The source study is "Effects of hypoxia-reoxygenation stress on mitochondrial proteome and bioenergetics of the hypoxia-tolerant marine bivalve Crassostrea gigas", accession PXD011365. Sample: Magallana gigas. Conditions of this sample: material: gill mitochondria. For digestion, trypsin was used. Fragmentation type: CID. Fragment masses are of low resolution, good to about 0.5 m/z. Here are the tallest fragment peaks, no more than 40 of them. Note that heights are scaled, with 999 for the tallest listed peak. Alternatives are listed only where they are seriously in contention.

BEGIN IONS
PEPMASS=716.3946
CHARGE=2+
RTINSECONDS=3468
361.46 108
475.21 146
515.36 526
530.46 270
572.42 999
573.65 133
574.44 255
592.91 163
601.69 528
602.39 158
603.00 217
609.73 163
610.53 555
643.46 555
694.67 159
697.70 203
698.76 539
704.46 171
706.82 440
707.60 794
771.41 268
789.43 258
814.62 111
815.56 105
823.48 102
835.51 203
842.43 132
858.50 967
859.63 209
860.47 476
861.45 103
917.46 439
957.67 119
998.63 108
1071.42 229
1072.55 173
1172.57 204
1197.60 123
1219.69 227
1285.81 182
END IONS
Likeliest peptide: LVFDVSQAGPGTLK (99%)
PTMs: none
Elemental formula: C65H106N16O20
Calculated monoisotopic mass: 1430.7769 Da
Intensity explained: 67%
Bonds covered: 11 of 13
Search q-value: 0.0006
Observed mass: 1430.775 Da
Matched peaks:
m/z 361.46: y3
m/z 515.36: y5
m/z 572.42: y6
m/z 643.46: y7
m/z 771.41: y8
m/z 858.50: y9
m/z 957.67: y10
m/z 1072.55: y11
m/z 1219.69: y12
m/z 610.53: y12^2
m/z 475.21: b4
m/z 574.44: b5
m/z 789.43: b7
m/z 860.47: b8
m/z 917.46: b9
m/z 1071.42: b11
m/z 1172.57: b12
m/z 1285.81: b13
m/z 842.43: b8-18
m/z 707.60: prec-18^2
m/z 859.63: y9+i
m/z 861.45: b8+i